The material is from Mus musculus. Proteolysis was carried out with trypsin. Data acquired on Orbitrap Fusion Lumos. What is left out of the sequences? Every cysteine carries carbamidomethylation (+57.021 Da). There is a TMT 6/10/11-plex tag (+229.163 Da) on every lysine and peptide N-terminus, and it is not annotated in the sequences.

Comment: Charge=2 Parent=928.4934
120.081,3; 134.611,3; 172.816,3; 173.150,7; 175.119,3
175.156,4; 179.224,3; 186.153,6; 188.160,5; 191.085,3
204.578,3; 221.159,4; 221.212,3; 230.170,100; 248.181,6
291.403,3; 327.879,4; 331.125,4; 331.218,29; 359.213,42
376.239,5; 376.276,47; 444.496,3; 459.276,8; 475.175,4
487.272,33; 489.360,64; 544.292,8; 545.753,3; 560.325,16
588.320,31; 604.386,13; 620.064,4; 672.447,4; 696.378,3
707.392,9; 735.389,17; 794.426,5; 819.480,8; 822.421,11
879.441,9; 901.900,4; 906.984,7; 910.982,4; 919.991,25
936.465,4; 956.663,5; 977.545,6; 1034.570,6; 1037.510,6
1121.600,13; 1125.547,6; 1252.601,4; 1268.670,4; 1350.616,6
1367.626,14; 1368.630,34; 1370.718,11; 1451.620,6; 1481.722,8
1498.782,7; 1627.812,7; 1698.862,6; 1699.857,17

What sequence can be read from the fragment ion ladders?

The precursor, m/z 928.4934 with charge state 2+, has neutral mass 1854.972 Da.

y series from the C-terminal end, starting value H2O + H+ (19.018):
y1 376.276: +357.258 = K(+229.16)
y2 489.360: +113.084 = L/I
y3 604.386: +115.026 = D
y5 819.480: +215.094 = a gap that fits N + T, or Q + S (order open)
y7 977.545: +158.065 = a gap that fits A + S, or G + T (order open)
y8 1034.570: +57.025 = G
y9 1121.600: +87.030 = S
y10 1268.670: +147.070 = F
Step from the last y ion to MH+: 587.31 = an unread stretch

b ions read from the N-terminal end; the starting point is a proton (1.007):
b1 359.213: +358.206 = E with the terminal +229.16
b2 487.272: +128.059 = Q
b3 588.320: +101.048 = T
b4 735.389: +147.069 = F
b5 822.421: +87.032 = S
b6 879.441: +57.020 = G
b7 936.465: +57.024 = G
b8 1037.510: +101.045 = T
b10 1252.601: +215.091 = a gap that fits N + T, or Q + S (order open)
b11 1367.626: +115.025 = D
From the final b ion to the full peptide (MH+, water subtracted): 470.34 = a gap that fits K(+229.16) + L/I (order open)

Combined: EQTFSGGT[215.091]DLK. These steps give only the mass of each gap. L = Leu or Ile.

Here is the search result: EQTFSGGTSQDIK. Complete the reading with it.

215.091: SQ, 215.091 by calculation
The whole peptide comes to 1854.973 Da, against 1854.972 measured.

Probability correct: 99%
Interpreted peaks:
mz,ion
120.08,imm F
230.17,tag ion
331.13,int. SQD
331.22,a1+
359.21,b1+
376.28,y1+
459.28,a2+
487.27,b2+
489.36,y2+
560.33,a3+
588.32,b3+
604.39,y3+
707.39,a4+
735.39,b4+
794.43,a5+
819.48,y5+
822.42,b5+
879.44,b6+
936.47,b7+
977.55,y7+
1034.57,y8+
1037.51,b8+
1121.60,y9+
1252.60,b10+
1268.67,y10+
1367.63,b11+